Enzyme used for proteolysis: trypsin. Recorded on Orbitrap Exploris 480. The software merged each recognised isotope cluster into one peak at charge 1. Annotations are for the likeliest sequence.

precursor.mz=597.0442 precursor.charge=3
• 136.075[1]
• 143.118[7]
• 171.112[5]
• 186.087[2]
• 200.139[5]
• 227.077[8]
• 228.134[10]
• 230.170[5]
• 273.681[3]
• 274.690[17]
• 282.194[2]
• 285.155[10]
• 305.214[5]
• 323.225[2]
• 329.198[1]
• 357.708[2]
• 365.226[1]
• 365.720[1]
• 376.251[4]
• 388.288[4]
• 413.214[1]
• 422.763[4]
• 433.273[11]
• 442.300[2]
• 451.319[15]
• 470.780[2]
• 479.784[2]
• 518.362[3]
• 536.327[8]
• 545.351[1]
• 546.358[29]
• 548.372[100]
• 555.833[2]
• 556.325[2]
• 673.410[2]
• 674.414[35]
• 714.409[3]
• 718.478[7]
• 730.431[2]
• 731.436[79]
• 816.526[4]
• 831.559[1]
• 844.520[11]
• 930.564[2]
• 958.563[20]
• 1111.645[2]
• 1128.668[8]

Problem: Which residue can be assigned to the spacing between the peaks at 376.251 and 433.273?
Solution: Observed 57.022, residue mass 57.021, matched to glycine (G).

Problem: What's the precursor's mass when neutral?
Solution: Subtract 1.00728 from the m/z and multiply the result by 3: 1788.111 Da.

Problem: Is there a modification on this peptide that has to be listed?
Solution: Yes, report a TMTpro tag on the N-terminus and a TMTpro tag on K12.

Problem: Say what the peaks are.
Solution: 451.319 y1 +K[+304.2071] | 548.372 y2 +P | 274.690 y2^2 | 718.478 y4 +GI | 831.559 y5 +I | 376.251 b1 +[+304.2071]-A | 433.273 b2 +G | 546.358 b3 +L | 674.414 b4 +Q | 731.436 b5 +G | 844.520 b6 +L | 958.563 b7 +N | 1128.668 b9 +IG | 714.409 b5-NH3 | 1111.645 b9-NH3 | 518.362 a3 | 816.526 a6 | 930.564 a7 | 143.118 internal GL-CO | 171.112 internal GL | 186.087 internal QG | 200.139 internal LN-CO | 228.134 internal LN | 285.155 internal GLN | 413.214 internal QGLN | 305.214 tag ion

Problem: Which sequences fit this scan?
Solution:
1. [+304.2071]-AGLQGLNIGIPK[+304.2071] - 99%

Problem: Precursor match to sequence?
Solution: -0.6 ppm, based on a calculated m/z of 597.0446.

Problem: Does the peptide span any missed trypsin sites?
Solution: None were missed.